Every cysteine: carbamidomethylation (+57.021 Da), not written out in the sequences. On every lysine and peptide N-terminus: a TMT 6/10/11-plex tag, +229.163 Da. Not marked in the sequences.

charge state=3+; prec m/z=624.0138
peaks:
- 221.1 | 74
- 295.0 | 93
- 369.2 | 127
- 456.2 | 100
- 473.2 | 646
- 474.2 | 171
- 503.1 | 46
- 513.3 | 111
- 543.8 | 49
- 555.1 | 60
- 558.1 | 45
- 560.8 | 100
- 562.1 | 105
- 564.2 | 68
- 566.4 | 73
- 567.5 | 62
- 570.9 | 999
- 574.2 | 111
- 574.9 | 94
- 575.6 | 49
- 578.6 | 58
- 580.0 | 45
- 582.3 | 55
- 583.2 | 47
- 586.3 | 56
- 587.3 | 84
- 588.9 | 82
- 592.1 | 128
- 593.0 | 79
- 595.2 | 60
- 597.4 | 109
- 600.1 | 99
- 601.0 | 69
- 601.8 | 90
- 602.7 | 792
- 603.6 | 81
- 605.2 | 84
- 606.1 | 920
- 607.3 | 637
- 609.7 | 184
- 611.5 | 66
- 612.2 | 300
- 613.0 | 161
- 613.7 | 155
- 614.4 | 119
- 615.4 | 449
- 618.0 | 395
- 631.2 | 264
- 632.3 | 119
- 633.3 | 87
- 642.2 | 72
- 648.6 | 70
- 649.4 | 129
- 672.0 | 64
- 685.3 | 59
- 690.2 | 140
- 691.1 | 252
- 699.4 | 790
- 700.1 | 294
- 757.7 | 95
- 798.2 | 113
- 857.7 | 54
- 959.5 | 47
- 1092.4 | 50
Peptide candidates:
1) HSCAILNDVGTPK (confidence 99%)
Theoretical neutral mass: 1869.0184 Da
Error: +0.6 ppm
Backbone bonds with an ion: 8 of 12
Species: Saccharomyces cerevisiae
Marked peaks:
473.2  y2
574.2  y3
631.2  y4
959.5  y7
685.3  b4
798.2  b5
513.3  b7^2
570.9  b8^2
699.4  b11^2
690.2  b11-18^2
586.3  a3
456.2  b6^2 or y2-17
618.0  precursor-18^3
474.2  y2+i
632.3  y4+i

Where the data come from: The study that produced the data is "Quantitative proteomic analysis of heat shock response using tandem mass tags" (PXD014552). The sample was sourced from Saccharomyces cerevisiae. Reduction (TCEP), alkylation (iodoacetamide), chloroform-methanol cleanup, trypsin digestion, Sep-Pak desalting, TMT 2-plex labelling, basic-pH C18 fractionation into super-fractions, nano-LC C18 on Orbitrap Fusion/Lumos with CID MS2 ion trap and SPS-HCD MS3 (multinotch). Experimental condition: run type: fraction series; method: TMT 2-plex, multinotch SPS-MS3, Orbitrap Fusion; fraction: fraction 18. Expect fragment mass errors of up to 0.5 m/z.